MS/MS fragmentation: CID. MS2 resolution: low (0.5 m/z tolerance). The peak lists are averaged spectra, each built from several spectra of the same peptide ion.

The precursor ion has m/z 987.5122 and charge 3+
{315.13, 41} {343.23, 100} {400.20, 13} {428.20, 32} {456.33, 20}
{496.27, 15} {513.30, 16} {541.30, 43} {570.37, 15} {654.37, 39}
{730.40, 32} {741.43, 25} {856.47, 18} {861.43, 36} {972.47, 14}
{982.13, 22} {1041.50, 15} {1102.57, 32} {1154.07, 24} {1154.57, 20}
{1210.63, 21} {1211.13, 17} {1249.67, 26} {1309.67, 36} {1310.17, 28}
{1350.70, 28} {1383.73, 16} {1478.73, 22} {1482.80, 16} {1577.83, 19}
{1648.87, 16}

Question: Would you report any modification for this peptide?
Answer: Yes, this peptide has carbamidomethylation on C22.

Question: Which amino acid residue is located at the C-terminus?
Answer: Lysine, symbol K.

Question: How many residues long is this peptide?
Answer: Peptide length = 27 residues.

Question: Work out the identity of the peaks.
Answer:
| m/z | ion |
|---|---|
| 315.13 | b3 |
| 343.23 | y3 |
| 400.20 | a4 |
| 428.20 | b4 |
| 456.33 | y4 |
| 513.30 | a5 |
| 541.30 | b5 |
| 570.37 | y5 |
| 654.37 | b6 |
| 730.40 | y6 |
| 741.43 | b7 |
| 856.47 | b8 |
| 861.43 | y7 |
| 972.47 | y8-NH3 |
| 1041.50 | b10 |
| 1102.57 | y9 |
| 1154.07 | y21^2+ |
| 1210.63 | y22^2+ |
| 1249.67 | y10 |
| 1309.67 | b24^2+ |
| 1350.70 | y11 |
| 1383.73 | b14 |
| 1478.73 | y12 |
| 1482.80 | b15 |
| 1577.83 | y13 |
| 1648.87 | y14 |

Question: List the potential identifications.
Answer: GEQILLSDNAASLAVQTFLQMC(+57.02)NLPVK [0.99]